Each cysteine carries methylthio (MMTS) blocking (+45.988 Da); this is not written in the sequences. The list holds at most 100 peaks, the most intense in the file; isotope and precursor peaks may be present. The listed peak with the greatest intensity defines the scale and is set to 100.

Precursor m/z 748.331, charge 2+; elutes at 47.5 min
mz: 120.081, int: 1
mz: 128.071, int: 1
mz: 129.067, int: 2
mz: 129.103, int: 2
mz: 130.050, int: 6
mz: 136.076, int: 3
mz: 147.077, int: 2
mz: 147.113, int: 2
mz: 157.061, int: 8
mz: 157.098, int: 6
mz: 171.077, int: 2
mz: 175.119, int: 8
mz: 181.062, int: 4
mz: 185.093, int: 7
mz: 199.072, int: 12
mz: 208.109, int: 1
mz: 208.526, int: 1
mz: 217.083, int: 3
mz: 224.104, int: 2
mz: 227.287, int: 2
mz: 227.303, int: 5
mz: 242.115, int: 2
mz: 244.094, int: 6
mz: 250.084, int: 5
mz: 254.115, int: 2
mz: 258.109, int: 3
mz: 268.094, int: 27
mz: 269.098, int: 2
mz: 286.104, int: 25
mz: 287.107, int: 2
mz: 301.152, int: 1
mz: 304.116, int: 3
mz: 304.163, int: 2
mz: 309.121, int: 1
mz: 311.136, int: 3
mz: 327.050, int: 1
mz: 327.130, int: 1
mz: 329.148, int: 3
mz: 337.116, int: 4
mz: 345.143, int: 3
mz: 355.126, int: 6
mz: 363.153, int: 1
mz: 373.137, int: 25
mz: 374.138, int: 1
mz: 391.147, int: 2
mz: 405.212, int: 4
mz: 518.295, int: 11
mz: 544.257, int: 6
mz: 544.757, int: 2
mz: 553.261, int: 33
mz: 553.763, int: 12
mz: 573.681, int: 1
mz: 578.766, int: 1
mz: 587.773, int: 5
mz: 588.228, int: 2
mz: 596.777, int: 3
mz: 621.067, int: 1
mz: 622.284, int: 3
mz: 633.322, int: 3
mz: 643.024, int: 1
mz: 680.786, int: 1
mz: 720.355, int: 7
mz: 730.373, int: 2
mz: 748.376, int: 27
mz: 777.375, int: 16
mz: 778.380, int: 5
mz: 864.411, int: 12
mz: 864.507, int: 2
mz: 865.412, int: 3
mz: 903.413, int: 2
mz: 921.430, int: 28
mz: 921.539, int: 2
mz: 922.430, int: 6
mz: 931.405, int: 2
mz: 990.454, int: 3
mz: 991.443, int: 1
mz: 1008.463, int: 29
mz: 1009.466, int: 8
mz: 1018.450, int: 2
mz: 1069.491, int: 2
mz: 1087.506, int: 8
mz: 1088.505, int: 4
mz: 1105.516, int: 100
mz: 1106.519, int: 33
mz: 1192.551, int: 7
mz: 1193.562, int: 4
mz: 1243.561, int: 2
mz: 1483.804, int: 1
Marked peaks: 175.12 y1, 304.16 y2, 405.21 y3, 518.30 y4, 633.32 y5, 720.36 y6, 777.38 y7, 864.41 y8, 921.43 y9, 1008.46 y10, 1105.52 y11, 553.26 y11(2+), 1192.55 y12, 596.78 y12(2+), 130.05 b1, 217.08 b2, 304.12 b3, 391.15 b4, 903.41 y9-H2O, 990.45 y10-H2O, 991.44 y10-NH3, 1087.51 y11-H2O, 544.26 y11-H2O(2+), 587.77 y12-H2O(2+), 199.07 b2-H2O, 286.10 b3-H2O, 373.14 b4-H2O, 363.15 a4, 157.10 internal-SP-CO, 185.09 internal-SP, 224.10 internal-PSG-H2O, 242.12 internal-PSG, 329.15 internal-SPSG, 287.11 b3-H2O isotope, 374.14 b4-H2O isotope, 544.76 y11-H2O(2+) isotope, 553.76 y11(2+) isotope, 778.38 y7 isotope, 865.41 y8 isotope, 922.43 y9 isotope, 1009.47 y10 isotope, 1088.51 y11-H2O isotope, 1106.52 y11 isotope, 1193.56 y12 isotope
Matches:
1. (+42.01)-SSSSPSGSGSDLTER: firm
Mods: acetylation on the N-terminus | Bonds covered: 14 of 14 | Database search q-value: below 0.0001 | Observed mass: 1494.647 Da | Order taken from the database: none

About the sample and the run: The sample originates from Arabidopsis thaliana. The sample: strain: Col-0; material: seedlings, 7-day-old; extract: streptavidin pull-down of biotinylated proteins, on-bead trypsin digest. Digest: trypsin. Acquired on Orbitrap Exploris 480 with HCD.